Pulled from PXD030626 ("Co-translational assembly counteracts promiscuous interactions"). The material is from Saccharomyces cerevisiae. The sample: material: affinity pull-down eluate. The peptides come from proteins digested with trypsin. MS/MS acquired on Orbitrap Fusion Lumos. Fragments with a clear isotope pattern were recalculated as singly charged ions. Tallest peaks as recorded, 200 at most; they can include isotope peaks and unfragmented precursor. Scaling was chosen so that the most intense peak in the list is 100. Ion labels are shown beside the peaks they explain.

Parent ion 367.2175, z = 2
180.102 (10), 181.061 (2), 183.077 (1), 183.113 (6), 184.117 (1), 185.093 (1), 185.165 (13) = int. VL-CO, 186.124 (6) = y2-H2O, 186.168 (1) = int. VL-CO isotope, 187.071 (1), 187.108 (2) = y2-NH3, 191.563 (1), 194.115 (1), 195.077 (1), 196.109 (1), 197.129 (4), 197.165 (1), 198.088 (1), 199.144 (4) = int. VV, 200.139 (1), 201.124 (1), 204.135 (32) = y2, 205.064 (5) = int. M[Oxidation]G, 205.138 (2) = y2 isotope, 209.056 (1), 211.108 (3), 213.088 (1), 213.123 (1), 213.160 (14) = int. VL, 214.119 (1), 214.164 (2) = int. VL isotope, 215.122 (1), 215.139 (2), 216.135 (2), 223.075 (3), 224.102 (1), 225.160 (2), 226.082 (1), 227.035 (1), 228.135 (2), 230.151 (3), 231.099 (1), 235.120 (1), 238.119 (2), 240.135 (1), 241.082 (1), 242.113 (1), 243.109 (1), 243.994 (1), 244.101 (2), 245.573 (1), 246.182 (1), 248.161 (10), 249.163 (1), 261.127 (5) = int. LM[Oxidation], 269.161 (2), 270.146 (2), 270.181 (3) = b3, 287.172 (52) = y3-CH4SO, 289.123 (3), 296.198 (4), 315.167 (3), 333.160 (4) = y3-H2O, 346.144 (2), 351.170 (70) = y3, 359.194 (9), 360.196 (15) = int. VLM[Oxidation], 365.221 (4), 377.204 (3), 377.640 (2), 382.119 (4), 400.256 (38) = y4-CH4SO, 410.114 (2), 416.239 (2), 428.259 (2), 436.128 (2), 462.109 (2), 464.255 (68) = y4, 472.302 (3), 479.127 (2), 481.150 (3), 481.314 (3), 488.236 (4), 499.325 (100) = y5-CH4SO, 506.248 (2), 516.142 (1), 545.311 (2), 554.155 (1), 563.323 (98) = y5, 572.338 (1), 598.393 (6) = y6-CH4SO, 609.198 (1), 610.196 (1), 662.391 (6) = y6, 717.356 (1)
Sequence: AVVLM[Oxidation]GK
Reliability: strong
Molecular formula: C32H60N8O9S | Calculated monoisotopic mass: 732.4204 Da | Explained intensity: 78% | Backbone bonds with an ion: 5 of 6 | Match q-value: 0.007 | From protein: Large ribosomal subunit protein uL10 (RPP0, P05317) | Position in protein: 49-55 | Protein's organism: Saccharomyces cerevisiae